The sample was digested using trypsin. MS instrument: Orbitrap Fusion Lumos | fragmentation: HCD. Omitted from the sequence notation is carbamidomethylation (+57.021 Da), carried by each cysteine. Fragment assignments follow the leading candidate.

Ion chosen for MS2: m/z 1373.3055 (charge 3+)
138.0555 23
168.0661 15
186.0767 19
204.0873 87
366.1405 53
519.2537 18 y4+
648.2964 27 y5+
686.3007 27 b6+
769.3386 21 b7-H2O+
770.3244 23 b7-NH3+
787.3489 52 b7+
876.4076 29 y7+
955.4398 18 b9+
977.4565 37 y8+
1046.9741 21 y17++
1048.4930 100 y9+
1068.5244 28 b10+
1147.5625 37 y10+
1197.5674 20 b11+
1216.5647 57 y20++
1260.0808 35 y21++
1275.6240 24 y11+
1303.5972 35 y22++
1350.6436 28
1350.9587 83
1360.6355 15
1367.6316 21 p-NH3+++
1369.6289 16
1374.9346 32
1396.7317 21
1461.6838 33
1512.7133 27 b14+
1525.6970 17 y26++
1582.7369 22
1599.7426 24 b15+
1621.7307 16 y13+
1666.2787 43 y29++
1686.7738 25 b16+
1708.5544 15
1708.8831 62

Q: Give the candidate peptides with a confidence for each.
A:
1. IEENAETPALEDSLSSPLESQQQCWQVATDIENTER (0.99)

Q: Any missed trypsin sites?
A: Count: 0.

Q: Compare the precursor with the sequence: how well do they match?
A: The error is +5.8 ppm relative to the theoretical m/z of 1373.2975.

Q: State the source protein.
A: Regulator of G-protein signaling 7-binding protein (Rgs7bp, Q8BQP9, Mus musculus), residues 169 to 204.